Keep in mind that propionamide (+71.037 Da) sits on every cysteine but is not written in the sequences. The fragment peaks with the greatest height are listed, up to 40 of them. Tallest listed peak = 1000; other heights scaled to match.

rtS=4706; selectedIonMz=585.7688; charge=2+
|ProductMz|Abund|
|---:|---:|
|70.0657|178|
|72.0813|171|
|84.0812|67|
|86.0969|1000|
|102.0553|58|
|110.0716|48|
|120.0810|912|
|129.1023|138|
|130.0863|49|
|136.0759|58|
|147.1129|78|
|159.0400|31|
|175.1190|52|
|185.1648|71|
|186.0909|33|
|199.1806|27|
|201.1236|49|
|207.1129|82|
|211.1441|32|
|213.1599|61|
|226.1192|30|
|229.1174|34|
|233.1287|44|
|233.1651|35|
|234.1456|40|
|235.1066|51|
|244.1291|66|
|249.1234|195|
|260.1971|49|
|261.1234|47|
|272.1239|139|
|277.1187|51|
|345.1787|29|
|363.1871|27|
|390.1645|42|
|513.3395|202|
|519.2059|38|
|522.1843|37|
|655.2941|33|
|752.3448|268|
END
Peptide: [Carbamyl]-DLFPYEESK
Posterior probability: 0.85
Modifications: carbamylation on the N-terminus
Chemical formula: C53H75N11O19
Calculated mass: 1169.5241 Da
Mass error: -0.9 ppm
Bonds covered: 7 of 8
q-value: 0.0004
Species: Homo sapiens
Neutral mass: 1169.523 Da
Order not fixed by the main ion series: Y5-E6
Annotated peaks:
70.0657  Imm-P
84.0812  Imm-K-NH3
86.0969  Imm-L/I
102.0553  Imm-E
120.0810  Imm-F
129.1023  y1-H2O
130.0863  y1-NH3
136.0759  Imm-Y
147.1129  y1
159.0400  b1
233.1287  PY-CO internal
234.1456  y2
244.1291  a2
261.1234  PY internal
272.1239  b2
345.1787  y3-H2O
363.1871  y3
390.1645  PYE internal
519.2059  PYEE internal
655.2941  y5
752.3448  y6

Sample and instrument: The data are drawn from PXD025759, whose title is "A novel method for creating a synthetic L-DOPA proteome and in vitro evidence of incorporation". Taxon: Homo sapiens. Protease used: trypsin. Which instrument? Q Exactive.